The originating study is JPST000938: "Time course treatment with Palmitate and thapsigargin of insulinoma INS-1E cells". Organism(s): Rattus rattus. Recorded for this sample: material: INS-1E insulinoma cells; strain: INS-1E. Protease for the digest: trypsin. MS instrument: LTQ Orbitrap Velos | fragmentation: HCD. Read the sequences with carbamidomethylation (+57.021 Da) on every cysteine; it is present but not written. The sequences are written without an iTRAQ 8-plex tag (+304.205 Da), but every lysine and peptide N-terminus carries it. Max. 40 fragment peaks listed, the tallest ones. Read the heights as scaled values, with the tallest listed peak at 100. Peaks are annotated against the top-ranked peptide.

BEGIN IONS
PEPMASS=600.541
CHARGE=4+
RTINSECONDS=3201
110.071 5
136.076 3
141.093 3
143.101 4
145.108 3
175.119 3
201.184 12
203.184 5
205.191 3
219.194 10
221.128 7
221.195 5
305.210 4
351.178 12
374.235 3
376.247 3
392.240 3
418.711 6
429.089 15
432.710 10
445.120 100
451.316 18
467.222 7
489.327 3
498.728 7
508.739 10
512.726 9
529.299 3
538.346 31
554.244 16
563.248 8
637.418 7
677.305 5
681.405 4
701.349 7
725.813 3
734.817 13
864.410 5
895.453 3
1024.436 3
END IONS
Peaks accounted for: 451.316 y1; 538.346 y2; 637.418 y3; 392.240 b1; 529.299 b2; 701.349 b4; 351.178 b4^2; 864.410 b5; 432.710 b5^2; 1024.436 b6; 512.726 b6^2; 563.248 b7^2; 677.305 b9^2; 734.817 b10^2; 554.244 b7-H2O^2; 725.813 b10-H2O^2; 110.071 immonium H; 136.076 immonium Y; 305.210 cleaved tag
Interpretation: SHGDYCTLDDM(+15.99)FVSK
Conf.: very strong, 99%
PTMs: oxidation on M11 | Elemental formula: C89[13C]14H159N25[15N]2O34S2 | Matched intensity: 43% | Neutral mass: 2398.135 Da | Residues the ladder does not order: G3-D4, L8-D9, M11-F12